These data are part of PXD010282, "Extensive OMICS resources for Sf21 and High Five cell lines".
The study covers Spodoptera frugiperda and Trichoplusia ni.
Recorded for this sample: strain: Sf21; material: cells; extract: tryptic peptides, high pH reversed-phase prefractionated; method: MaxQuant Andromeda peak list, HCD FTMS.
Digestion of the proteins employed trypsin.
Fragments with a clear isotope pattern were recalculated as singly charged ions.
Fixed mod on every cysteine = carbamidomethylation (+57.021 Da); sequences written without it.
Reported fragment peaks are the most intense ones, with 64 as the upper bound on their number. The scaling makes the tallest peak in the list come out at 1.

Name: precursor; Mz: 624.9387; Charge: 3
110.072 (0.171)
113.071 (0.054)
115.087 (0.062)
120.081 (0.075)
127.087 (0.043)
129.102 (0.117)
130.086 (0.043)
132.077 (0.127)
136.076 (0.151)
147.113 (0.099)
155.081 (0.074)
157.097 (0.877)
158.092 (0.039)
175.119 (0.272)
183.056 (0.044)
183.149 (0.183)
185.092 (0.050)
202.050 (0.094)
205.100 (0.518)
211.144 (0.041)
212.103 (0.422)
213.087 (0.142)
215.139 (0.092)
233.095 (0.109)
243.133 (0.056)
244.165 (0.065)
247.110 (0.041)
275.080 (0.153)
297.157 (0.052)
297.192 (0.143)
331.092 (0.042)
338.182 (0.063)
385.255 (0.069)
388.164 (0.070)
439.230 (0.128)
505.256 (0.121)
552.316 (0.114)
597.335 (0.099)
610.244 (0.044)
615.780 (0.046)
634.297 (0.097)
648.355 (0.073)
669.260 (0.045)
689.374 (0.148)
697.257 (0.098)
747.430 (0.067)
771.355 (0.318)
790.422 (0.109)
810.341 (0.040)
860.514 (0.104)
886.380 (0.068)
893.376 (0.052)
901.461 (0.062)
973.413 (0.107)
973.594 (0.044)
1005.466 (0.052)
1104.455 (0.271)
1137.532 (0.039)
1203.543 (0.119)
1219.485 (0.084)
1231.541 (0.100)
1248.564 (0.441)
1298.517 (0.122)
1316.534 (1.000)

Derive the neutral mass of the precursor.
From (m/z − 1.00728) × 3 we get 1871.794 Da.

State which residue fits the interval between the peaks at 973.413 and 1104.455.
A difference of 131.042 is observed; it matches methionine (M), residue mass 131.040.

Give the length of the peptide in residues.
Its length is 17 residues.

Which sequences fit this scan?
TMGGPLPDMSDHEAMQR (firm, 99%)

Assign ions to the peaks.
110.072: imm H, 158.092: y1-NH3, 175.119: y1, 205.100: a2, 212.103: int GGP, 233.095: b2, 505.256: y4, 610.244: y10++, 634.297: y5, 771.355: y6, 886.380: y7, 973.413: y8, 1104.455: y9, 1219.485: y10, 1298.517: y11-H2O, 1316.534: y11

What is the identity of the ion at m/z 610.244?
The signal at m/z 610.244 is annotated y10++: the last 10 residues (DMSDHEAMQR), charge 2+.

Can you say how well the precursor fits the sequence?
Expected m/z 624.9394; deviation -1.2 ppm.

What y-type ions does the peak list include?
y1, y4, y5, y6, y7, y8, y9, y10 and y11.